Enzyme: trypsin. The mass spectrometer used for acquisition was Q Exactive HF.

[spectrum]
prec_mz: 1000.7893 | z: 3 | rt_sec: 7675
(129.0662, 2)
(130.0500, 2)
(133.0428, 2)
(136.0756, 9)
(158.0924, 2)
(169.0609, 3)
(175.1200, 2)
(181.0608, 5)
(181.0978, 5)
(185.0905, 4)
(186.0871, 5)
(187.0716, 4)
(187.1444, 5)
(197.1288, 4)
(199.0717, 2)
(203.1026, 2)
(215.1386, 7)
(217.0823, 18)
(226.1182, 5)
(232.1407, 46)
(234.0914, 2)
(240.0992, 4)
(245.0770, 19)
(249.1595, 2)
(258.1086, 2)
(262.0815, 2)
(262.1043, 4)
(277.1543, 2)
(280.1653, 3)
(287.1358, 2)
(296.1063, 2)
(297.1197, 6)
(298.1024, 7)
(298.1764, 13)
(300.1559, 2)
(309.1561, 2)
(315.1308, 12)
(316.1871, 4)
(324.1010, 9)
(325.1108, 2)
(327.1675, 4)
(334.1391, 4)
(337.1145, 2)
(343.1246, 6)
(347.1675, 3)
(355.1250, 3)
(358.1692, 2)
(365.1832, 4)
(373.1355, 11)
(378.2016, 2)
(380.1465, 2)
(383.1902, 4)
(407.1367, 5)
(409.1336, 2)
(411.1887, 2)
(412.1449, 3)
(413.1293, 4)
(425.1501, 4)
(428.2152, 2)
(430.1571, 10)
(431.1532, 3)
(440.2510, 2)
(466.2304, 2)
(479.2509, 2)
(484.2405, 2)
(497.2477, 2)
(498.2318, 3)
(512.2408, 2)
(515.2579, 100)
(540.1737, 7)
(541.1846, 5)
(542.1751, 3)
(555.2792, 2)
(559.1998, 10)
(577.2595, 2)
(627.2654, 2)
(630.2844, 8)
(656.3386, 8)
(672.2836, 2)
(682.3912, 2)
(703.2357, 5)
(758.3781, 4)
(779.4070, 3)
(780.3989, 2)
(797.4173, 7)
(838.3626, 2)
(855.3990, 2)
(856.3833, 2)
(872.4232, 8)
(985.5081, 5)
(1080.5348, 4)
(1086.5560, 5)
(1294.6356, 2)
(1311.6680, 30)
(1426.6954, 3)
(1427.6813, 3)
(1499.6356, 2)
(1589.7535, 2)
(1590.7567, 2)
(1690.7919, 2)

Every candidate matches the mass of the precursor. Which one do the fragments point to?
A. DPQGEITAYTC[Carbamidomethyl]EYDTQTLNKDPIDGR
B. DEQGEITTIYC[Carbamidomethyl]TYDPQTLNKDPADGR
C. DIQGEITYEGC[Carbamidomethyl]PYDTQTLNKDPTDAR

(B)
Matched b and y ions stand at 3 for A, 19 for B and 2 for C.

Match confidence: very high, 99%
Fragment matches: 515.2579 (y5), 232.1407 (y2), 1311.6680 (y12), 245.0770 (b2), 217.0823 (a2), 298.1764 (internal ITT-H2O), 315.1308 (internal EQG), 373.1355 (b3), 430.1571 (b4), 559.1998 (b5), 136.0756 (imm(Y)), 324.1010 (internal YC[Carbamidomethyl]), 630.2844 (y6), 872.4232 (y8), 656.3386 (y12^2), 215.1386 (internal IT), 540.1737 (internal C[Carbamidomethyl]TYD), 297.1197 (internal EQG-H2O), 226.1182 (internal PQ), 186.0871 (internal QG), 985.5081 (y9), 1086.5560 (y10), 541.1846 (b5-H2O), 187.1444 (internal IT-CO), 407.1367 (internal YC[Carbamidomethyl]T-H2O), 187.0716 (internal GE), 316.1871 (internal ITT), 425.1501 (internal YC[Carbamidomethyl]T), 758.3781 (y7), 413.1293 (b4-NH3), 327.1675 (internal PQT), 240.0992 (internal EQ-H2O), 185.0905 (internal TT-H2O), 197.1288 (internal IT-H2O), 1426.6954 (y13), 412.1449 (b4-H2O), 355.1250 (b3-H2O), 542.1751 (b5-NH3), 498.2318 (y5-NH3), 169.0609 (internal GE-H2O), 347.1675 (y3), 1294.6356 (y12-NH3), 1690.7919 (y15), 249.1595 (internal IY-CO), 672.2836 (b6), 1590.7567 (y14 isotope), 258.1086 (internal EQ), 300.1559 (internal GEI), 682.3912 (internal PQTLNK), 428.2152 (internal QGEI), 1589.7535 (y14), 203.1026 (internal TT), 479.2509 (internal TTIY), 358.1692 (internal NKD), 277.1543 (internal IY), 309.1561 (internal PQT-H2O), 855.3990 (y8-NH3), 158.0924 (y1-NH3), 296.1063 (internal YC[Carbamidomethyl]-CO), 378.2016 (internal TIY), 380.1465 (internal TYD), 175.1200 (y1), 440.2510 (internal PQTL), 133.0428 (imm(C(cam))), 497.2477 (y5-H2O)